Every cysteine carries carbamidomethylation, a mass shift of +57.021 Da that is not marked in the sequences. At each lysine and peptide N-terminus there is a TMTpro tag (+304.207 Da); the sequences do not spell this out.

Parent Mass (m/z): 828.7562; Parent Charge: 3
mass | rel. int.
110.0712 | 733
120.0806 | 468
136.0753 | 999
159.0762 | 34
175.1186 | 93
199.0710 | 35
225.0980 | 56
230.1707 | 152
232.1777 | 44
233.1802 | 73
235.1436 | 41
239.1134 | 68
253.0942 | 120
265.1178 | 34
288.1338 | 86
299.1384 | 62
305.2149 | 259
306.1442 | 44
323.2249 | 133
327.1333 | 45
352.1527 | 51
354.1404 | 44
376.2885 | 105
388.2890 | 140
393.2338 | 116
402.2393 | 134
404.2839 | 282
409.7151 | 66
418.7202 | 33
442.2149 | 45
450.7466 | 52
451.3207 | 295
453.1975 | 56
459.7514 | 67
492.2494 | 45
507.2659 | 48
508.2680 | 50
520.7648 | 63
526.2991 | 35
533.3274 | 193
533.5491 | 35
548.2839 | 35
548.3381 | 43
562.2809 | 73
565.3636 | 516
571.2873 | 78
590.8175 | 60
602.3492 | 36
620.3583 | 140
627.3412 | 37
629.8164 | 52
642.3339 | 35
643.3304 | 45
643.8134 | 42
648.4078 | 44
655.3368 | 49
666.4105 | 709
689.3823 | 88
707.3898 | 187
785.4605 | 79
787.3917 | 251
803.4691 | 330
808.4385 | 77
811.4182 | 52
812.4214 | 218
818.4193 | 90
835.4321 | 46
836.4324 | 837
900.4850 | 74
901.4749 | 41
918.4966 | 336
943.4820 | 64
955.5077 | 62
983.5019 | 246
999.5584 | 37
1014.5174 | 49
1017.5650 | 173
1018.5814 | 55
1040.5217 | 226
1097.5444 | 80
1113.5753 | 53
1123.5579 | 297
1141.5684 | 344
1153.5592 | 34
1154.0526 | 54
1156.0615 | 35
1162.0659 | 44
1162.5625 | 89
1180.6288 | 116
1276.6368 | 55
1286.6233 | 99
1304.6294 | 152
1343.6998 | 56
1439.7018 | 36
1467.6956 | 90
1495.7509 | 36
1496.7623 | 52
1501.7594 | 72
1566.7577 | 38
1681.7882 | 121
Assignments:
- imm(Y), 136.0753
- b5+, 836.4324
- imm(H), 110.0712
- y3+, 666.4105
- y2+, 565.3636
- imm(F), 120.0806
- b8+, 1141.5684
- y5+, 918.4966
- y4+, 803.4691
- b8-H2O+, 1123.5579
- y1+, 451.3207
- b1+, 404.2839
- tag ion, 305.2149
- b6+, 983.5019
- b7+, 1040.5217
- b2+, 533.3274
- b4+, 707.3898
- y6+, 1017.5650
- b9+, 1304.6294
- b3+, 620.3583
- y4++, 402.2393
- b12+, 1681.7882
- internal DH, 253.0942
- y7+, 1180.6288
- y4-H2O++, 393.2338
- a1+, 376.2885
- b9-H2O+, 1286.6233
- b10+, 1467.6956
- b5-H2O+, 818.4193
- b4-H2O+, 689.3823
- internal FGT-H2O, 288.1338
- y4-H2O+, 785.4605
- a5+, 808.4385
- y5-H2O+, 900.4850
- y10+, 1501.7594
- internal HT, 239.1134
- y5++, 459.7514
- a6+, 955.5077
- internal YY-CO, 299.1384
- y7++, 590.8175
- internal DH-CO, 225.0980
- y8+, 1343.6998
- a9+, 1276.6368
- a8+, 1113.5753
- y5-H2O++, 450.7466
- internal YY, 327.1333
- internal FGT, 306.1442
- internal DHT, 354.1404
- y2-NH3+, 548.3381
- y5-NH3+, 901.4749
- b11+, 1566.7577
- y6-H2O+, 999.5584
- a10+, 1439.7018
- b3-H2O+, 602.3492
- internal GT, 159.0762
- internal TY, 265.1178
Best candidate: VESSEFGTYYVDHTNK
Confidence in the match: confident
Alternatives: none found
PTMs: only the fixed ones | Calculated mass: 2483.2466 Da | Precursor error: +0.1 ppm | Order not shown by the fragments: none

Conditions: The sample derives from Homo sapiens. The proteins had been digested by trypsin. Peptides were fragmented with HCD.